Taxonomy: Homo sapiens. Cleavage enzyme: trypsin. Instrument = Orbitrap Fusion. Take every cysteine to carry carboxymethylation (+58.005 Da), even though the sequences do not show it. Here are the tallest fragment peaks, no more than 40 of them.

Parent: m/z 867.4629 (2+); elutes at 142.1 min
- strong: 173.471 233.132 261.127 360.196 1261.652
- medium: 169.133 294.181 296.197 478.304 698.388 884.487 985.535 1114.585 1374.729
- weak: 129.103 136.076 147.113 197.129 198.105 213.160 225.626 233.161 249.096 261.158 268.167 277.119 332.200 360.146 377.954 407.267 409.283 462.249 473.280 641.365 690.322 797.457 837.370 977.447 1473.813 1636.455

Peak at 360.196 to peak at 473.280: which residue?
The spacing comes out at 113.084. That corresponds to leucine or isoleucine (L/I), residue mass 113.084.

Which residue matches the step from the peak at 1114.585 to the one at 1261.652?
For a gap of 147.067, the match is phenylalanine (F), with residue mass 147.068.

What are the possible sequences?
M(ox)LVLFETSVGYAIFK
Match probability: 0.99

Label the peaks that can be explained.
y1 = 147.113; y2 = 294.181; y3 = 407.267; y4 = 478.304; y5 = 641.365; y6 = 698.388; y7 = 797.457; y8 = 884.487; y9 = 985.535; y10 = 1114.585; y11 = 1261.652; y12 = 1374.729; y13 = 1473.813; b2 = 261.127; b3 = 360.196; b4 = 473.280; y1-H2O = 129.103; b2-CH4SO = 197.129; b3-CH4SO = 296.197; b4-CH4SO = 409.283; a2 = 233.132; a3 = 332.200; int LV = 213.160; int LF = 261.158; int FE = 277.119; imm(Y) = 136.076

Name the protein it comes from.
Nucleolar protein 58 (NOP58, Q9Y2X3), residues 1 to 15.

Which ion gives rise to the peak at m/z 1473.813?
mz=1473.813; ion=y13; description=the last 13 residues (VLFETSVGYAIFK), charge 1+